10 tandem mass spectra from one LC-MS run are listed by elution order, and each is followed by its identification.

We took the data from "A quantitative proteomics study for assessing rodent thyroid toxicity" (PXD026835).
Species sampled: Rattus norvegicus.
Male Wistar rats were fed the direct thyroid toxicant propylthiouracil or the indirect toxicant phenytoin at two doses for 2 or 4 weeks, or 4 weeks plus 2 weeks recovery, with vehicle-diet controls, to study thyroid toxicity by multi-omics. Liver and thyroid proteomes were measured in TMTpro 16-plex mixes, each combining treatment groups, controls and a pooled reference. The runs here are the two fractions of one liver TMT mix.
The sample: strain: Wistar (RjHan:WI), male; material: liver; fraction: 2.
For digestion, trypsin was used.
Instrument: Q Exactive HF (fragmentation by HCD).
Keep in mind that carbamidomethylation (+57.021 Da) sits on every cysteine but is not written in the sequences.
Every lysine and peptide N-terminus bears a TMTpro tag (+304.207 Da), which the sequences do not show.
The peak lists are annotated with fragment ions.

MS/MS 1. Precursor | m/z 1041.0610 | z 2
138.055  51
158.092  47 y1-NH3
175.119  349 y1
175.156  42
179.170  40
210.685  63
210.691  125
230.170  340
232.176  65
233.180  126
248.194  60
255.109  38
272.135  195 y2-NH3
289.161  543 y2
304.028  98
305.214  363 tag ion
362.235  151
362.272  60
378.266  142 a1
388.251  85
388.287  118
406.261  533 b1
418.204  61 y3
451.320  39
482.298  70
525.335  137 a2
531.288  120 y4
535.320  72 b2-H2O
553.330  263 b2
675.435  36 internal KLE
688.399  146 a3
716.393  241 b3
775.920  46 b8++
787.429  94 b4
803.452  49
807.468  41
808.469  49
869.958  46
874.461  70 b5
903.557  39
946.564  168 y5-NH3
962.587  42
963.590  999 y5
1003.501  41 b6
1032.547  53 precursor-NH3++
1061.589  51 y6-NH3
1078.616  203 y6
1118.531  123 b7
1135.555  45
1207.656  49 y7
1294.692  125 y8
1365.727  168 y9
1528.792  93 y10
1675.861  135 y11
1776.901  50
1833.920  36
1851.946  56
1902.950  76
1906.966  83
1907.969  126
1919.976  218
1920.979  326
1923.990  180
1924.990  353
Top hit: TFYASEDKLENR
Estimated confidence: 0.99
Competing matches: nothing close
Modified residues: only the fixed ones
Formula: C80[13C]14H147N19[15N]4O29
Theoretical neutral mass: 2080.1086 Da
Mass error: -0.6 ppm
Explained intensity: 63%
Residues the ladder does not order: none

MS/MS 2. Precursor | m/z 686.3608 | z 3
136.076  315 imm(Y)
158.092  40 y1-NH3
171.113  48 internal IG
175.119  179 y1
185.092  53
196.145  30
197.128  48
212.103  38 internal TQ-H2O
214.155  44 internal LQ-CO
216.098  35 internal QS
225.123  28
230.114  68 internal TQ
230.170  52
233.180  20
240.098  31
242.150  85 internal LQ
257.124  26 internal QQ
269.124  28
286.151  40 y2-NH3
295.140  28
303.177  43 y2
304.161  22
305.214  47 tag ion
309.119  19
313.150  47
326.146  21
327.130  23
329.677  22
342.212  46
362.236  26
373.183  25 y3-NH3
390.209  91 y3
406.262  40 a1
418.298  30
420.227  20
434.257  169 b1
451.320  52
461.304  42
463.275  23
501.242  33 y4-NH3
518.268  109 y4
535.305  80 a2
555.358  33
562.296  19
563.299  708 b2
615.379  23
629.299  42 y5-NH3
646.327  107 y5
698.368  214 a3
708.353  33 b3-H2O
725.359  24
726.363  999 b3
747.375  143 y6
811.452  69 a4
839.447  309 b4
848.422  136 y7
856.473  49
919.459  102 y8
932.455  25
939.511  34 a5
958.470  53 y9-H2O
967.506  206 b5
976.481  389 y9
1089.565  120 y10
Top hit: EEYLQIGATTQQSQR as its M+1 isotope
Estimated confidence: 0.99
Competing matches: nothing close
Modified residues: only the fixed ones
Formula: C81[13C]7H143N23[15N]2O31
Theoretical neutral mass: 2055.0557 Da
Explained intensity: 86%
Residues the ladder does not order: none

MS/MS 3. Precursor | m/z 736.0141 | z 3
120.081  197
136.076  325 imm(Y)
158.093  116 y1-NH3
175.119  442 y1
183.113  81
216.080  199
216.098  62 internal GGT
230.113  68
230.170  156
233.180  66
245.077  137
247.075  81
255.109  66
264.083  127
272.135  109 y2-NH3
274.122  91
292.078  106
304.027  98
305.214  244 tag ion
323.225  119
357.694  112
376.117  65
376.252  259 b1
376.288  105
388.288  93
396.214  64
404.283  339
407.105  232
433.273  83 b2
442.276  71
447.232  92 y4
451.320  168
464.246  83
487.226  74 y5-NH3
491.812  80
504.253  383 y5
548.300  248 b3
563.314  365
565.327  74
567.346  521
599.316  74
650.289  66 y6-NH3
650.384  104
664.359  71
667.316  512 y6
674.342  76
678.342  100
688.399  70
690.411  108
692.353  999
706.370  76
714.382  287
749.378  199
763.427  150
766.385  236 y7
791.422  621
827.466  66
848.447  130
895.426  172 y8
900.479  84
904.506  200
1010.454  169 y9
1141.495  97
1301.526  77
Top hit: AGDEVICM[Oxidation]DEVYGGTNR
Estimated confidence: 0.90
Competing matches: nothing close
Modified residues: oxidation on M8
Formula: C84[13C]7H145N23[15N]2O34S2
Theoretical neutral mass: 2205.0003 Da
Mass error: +9.1 ppm
Explained intensity: 32%
Organism: Rattus norvegicus
Residues the ladder does not order: E4-M8, G14-N16

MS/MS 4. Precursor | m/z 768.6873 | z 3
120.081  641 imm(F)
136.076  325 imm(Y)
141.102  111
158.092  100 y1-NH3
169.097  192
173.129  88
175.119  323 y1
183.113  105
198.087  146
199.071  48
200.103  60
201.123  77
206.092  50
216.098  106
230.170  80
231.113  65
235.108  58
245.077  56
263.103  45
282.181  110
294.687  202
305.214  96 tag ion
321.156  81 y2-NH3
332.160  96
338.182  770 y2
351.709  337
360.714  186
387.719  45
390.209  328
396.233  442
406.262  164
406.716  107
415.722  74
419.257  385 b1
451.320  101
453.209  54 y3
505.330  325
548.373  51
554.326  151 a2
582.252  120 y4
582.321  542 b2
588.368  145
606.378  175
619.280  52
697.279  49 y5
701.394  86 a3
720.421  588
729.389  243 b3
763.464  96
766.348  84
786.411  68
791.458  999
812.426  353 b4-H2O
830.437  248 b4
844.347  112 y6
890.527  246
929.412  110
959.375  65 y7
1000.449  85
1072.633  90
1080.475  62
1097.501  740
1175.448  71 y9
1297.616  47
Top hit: NYFTVAQSEDFDEDYR as its M+1 isotope
Estimated confidence: 0.99
Competing matches: nothing close
Modified residues: only the fixed ones
Formula: C96[13C]7H144N22[15N]2O36
Theoretical neutral mass: 2302.0351 Da
Explained intensity: 39%
Residues the ladder does not order: V5-Q7, S8-E9

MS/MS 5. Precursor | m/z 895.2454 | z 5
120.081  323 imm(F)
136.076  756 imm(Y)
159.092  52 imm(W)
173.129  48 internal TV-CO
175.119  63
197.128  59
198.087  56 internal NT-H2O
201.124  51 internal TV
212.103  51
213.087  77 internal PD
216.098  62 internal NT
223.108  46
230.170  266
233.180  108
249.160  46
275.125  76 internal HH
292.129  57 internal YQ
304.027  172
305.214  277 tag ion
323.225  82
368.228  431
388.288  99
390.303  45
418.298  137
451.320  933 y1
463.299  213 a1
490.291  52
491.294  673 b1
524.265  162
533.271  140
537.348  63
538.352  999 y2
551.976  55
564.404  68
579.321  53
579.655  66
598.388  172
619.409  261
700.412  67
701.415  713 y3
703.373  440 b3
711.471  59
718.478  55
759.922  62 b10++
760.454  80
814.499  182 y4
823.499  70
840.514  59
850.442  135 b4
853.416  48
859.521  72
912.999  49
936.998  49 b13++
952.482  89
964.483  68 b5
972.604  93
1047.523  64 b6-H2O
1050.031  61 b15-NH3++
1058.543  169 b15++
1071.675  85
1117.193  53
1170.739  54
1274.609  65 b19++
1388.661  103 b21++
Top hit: WPDFNTVVVRPQEQDMADDLDHHTNTYQIYSK as its M+1 isotope
Estimated confidence: 0.90
Competing matches: nothing close
Modified residues: only the fixed ones
Formula: C186[13C]14H298N48[15N]4O62S
Theoretical neutral mass: 4470.1836 Da
Explained intensity: 65%
Organism: Rattus norvegicus
Residues the ladder does not order: P2-D3, T6-R10, P11-E13, Q14-D15, M16-D19, L20-D21, H22-Q28

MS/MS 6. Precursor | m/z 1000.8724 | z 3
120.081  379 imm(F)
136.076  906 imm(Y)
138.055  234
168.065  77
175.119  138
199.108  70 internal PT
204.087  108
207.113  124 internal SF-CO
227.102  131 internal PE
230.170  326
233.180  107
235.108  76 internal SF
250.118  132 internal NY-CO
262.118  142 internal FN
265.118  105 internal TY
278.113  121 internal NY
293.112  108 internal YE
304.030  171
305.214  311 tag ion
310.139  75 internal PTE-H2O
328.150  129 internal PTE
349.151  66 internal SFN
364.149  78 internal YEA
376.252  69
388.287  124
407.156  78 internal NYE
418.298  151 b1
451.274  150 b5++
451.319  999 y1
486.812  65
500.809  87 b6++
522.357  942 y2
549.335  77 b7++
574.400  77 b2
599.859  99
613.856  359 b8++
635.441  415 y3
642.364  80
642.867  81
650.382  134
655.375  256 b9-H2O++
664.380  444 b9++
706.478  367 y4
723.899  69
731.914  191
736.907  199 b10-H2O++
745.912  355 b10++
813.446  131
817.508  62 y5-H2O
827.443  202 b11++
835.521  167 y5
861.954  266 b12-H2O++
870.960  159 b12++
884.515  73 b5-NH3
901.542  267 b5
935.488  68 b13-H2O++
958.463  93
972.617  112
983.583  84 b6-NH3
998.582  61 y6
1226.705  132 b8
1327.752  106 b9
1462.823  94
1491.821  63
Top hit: LRPTEVPETYYSFNYEALAK as its M+1 isotope
Estimated confidence: 0.99
Competing matches: nothing close
Modified residues: only the fixed ones
Formula: C127[13C]14H213N27[15N]4O40
Theoretical neutral mass: 2998.5937 Da
Explained intensity: 79%
Organism: Rattus norvegicus
Residues the ladder does not order: P3-E5, F13-N14

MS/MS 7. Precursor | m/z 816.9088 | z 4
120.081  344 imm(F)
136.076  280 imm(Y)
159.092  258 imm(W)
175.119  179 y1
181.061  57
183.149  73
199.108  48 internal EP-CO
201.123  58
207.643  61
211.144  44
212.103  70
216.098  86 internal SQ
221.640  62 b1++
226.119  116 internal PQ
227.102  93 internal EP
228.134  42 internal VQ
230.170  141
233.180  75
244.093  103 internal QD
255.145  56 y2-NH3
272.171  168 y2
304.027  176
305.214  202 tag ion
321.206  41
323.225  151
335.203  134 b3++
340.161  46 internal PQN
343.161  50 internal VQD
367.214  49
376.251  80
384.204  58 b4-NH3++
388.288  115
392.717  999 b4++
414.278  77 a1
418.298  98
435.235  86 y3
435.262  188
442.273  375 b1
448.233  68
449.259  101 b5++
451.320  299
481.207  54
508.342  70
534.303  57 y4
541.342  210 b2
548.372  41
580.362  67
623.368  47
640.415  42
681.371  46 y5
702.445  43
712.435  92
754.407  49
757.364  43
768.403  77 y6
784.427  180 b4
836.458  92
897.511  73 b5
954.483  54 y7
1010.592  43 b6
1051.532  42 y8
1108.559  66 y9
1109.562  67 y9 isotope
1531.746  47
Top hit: HVQDIIWSQEEPQNM[Oxidation]GPWSFVYPR as its M+1 isotope
Estimated confidence: 0.85
Competing matches: nothing close
Modified residues: oxidation on M15
Formula: C143[13C]7H216N36[15N]2O42S
Theoretical neutral mass: 3262.5831 Da
Explained intensity: 66%
Organism: Rattus norvegicus
Residues the ladder does not order: W7-M15

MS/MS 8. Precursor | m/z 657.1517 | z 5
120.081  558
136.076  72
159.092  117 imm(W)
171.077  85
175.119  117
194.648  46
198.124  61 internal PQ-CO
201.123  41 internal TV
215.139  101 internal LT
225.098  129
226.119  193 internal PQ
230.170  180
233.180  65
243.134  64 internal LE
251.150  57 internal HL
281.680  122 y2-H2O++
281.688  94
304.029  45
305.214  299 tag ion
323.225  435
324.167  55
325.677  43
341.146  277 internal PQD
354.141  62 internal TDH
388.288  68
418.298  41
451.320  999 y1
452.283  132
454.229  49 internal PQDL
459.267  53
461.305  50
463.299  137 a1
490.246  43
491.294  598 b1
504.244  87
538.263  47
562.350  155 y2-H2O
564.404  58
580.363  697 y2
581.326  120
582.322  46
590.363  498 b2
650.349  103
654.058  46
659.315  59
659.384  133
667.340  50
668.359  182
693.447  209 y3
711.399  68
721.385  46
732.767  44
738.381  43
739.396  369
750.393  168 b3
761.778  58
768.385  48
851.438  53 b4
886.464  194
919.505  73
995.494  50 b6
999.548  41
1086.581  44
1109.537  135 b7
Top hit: WVCTSGNPQDLTVTDHLATSVLEK as its M+2 isotope
Estimated confidence: 0.90
Competing matches: nothing close
Modified residues: only the fixed ones
Formula: C131[13C]14H233N33[15N]4O46S
Theoretical neutral mass: 3278.7102 Da
Explained intensity: 55%
Organism: Rattus norvegicus
Residues the ladder does not order: S5-G6, P8-V21

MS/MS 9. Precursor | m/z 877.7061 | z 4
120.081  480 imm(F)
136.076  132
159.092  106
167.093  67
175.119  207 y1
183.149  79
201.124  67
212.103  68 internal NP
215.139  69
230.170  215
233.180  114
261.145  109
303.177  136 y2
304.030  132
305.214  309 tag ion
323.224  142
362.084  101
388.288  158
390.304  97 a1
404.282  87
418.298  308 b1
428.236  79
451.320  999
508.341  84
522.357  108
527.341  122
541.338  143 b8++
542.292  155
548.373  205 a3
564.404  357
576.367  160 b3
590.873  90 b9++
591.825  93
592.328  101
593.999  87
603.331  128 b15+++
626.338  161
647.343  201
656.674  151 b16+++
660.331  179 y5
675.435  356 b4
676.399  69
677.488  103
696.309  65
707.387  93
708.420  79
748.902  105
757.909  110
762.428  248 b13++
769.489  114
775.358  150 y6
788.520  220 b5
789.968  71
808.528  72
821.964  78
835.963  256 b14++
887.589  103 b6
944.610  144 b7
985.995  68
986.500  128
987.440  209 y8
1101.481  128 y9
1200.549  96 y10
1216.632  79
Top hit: LTGVIVGHVGDGNFHCILLVNPDDVEEQR as its M+1 isotope
Estimated confidence: 0.99
Competing matches: nothing close
Modified residues: only the fixed ones
Formula: C147[13C]7H245N41[15N]2O48S
Theoretical neutral mass: 3505.7948 Da
Explained intensity: 46%
Organism: Rattus norvegicus
Residues the ladder does not order: T2-G3, G10-N13, P22-D23, V25-E27

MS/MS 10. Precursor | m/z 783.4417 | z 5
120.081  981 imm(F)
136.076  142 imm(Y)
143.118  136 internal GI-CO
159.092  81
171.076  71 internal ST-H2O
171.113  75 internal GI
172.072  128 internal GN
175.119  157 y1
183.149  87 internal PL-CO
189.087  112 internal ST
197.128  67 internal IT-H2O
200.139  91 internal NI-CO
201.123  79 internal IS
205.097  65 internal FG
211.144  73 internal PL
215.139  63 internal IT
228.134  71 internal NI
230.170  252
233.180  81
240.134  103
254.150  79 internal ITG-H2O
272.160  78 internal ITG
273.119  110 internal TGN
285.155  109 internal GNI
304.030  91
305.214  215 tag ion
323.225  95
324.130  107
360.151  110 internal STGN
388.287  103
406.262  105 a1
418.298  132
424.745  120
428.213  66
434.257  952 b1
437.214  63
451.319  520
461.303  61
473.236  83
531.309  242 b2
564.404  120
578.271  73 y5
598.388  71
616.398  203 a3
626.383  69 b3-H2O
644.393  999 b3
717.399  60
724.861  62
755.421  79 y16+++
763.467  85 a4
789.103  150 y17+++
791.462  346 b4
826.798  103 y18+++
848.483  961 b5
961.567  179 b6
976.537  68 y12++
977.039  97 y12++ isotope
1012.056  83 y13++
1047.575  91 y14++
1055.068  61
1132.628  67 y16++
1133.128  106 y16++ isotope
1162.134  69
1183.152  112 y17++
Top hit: EPLFGISTGNIITGLAAGAKSYKMSMANR as its M+2 isotope
Estimated confidence: 0.99
Competing matches: nothing close
Modified residues: only the fixed ones
Formula: C155[13C]21H291N39[15N]6O49S2
Theoretical neutral mass: 3910.1630 Da
Explained intensity: 77%
Organism: Rattus norvegicus
Residues the ladder does not order: S7-I11, G14-L15, G18-M24, S25-N28